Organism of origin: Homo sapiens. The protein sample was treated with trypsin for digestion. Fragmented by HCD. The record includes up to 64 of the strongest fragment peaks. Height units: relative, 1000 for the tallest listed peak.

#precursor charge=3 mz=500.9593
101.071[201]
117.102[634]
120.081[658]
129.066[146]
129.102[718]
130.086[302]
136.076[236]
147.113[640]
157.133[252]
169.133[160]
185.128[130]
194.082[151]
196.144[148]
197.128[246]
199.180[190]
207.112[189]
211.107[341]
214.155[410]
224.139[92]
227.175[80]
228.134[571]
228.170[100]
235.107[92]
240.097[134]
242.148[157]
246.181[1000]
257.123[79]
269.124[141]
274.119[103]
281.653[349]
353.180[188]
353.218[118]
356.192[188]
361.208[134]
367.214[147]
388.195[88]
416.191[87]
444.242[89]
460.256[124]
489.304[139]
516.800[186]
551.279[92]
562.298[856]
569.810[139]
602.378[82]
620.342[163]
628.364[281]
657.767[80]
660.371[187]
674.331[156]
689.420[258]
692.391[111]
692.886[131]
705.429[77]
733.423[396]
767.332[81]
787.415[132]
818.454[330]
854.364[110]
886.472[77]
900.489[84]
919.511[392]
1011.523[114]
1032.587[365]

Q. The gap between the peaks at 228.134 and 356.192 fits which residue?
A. The distance between the peaks is 128.058, which fits the residue mass of glutamine (Q), 128.059.

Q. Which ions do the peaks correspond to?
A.
147.113	y1+ +K
246.181	y2+ +V
361.208	y3+ +D
489.304	y4+ +K
602.378	y5+ +L
689.420	y6+ +S
818.454	y7+ +E
919.511	y8+ +T
460.256	y8++
1032.587	y9+ +L
516.800	y9++
228.134	b2+ +VQ
356.192	b3+ +Q
129.102	y1-H2O+
130.086	y1-NH3+
228.170	y2-H2O+
628.364	y11-H2O++
692.391	y12-H2O++
692.886	y12-NH3++
211.107	b2-NH3+
444.242	internal SLKD
101.071	imm(Q)

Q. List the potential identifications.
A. VQQILTESLKDVK
Probability correct: 99%

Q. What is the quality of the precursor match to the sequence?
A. By calculation the m/z is 500.9592, which means an error of +0.1 ppm.